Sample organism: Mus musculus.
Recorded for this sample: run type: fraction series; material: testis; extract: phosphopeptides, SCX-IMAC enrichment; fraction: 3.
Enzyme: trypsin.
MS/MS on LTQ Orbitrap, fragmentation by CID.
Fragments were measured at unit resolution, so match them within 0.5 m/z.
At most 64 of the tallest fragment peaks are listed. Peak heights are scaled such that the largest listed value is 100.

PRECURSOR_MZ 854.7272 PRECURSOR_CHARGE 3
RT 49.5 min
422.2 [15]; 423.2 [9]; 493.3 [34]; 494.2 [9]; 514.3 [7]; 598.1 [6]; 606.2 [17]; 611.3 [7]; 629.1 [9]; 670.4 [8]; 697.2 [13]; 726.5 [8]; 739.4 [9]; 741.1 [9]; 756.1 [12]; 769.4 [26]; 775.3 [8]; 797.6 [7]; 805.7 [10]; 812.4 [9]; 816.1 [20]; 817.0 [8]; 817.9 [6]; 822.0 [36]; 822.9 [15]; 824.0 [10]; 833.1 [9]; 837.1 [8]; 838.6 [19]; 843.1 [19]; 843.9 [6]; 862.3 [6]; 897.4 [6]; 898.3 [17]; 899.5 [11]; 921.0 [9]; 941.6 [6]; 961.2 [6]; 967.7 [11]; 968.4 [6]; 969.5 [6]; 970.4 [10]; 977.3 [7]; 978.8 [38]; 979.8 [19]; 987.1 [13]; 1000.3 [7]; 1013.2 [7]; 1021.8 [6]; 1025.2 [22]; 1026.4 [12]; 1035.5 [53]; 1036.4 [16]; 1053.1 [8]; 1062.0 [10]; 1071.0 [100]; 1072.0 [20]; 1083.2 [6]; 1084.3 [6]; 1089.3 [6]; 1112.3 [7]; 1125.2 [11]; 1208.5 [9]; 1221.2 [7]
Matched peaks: 422.2 [y3], 493.3 [y4], 494.2 [y4 isotope], 514.3 [b5], 606.2 [y5], 769.4 [y6], 822.0 [precursor-98^3+], 833.1 [b15^2+], 897.4 [b16^2+], 898.3 [y7], 967.7 [y16^2+], 978.8 [b17^2+], 1035.5 [b18^2+], 1062.0 [b19-18^2+], 1071.0 [b19^2+], 1125.2 [y19^2+], 1208.5 [b21^2+]
Plausible peptides:
1. LLSTVDQES(+79.97)PAQEDAEYLAFQK, probability 0.95
Backbone bonds with an ion: 9 of 21
From protein: Zinc finger CCCH-type with G patch domain-containing protein (Zgpat, Q8VDM1)
Location: 62-83
Protein's organism: Mus musculus